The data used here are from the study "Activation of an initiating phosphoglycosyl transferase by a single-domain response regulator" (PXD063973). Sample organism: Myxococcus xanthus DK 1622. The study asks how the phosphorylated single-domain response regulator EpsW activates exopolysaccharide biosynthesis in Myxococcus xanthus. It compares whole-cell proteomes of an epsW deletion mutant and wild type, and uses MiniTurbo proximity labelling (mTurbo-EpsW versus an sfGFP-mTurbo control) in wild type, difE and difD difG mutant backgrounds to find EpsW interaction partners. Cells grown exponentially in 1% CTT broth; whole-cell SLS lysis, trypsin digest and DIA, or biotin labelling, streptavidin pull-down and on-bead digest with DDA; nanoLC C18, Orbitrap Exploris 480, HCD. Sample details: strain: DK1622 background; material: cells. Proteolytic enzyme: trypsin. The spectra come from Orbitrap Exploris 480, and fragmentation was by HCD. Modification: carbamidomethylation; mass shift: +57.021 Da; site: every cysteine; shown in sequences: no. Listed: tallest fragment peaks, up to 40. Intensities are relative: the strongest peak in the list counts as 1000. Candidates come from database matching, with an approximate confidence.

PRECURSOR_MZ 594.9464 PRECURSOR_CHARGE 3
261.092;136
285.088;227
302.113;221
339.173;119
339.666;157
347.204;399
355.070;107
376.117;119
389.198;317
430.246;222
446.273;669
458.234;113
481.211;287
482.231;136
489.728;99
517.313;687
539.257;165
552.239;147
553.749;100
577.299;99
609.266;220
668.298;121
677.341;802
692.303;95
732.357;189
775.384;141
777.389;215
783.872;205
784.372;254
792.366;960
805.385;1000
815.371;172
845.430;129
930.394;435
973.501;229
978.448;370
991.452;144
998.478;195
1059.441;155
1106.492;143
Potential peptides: {"LEGHDGPVWDCAVTAR": "99%"}
Formula: C76H115N23O25S
Precursor error: +1.0 ppm
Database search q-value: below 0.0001
Source protein: WD domain, G-beta repeat protein (MXAN_4130, Q1D4W8)
Residues: 945-960
Species: Myxococcus xanthus
Measured neutral mass: 1781.817 Da
Order not shown by the fragments: L1-D5, T14-R16
Interpreted peaks: 347.204 = y3 | 446.273 = y4 | 517.313 = y5 | 677.341 = y6 | 339.173 = y6^2 | 792.366 = y7 | 978.448 = y8 | 489.728 = y8^2 | 539.257 = y9^2 | 552.239 = b5 | 609.266 = b6 | 805.385 = b8 | 1106.492 = b10 | 553.749 = b10^2 | 481.211 = y8-NH3^2 | 777.389 = a8 | 302.113 = internal WD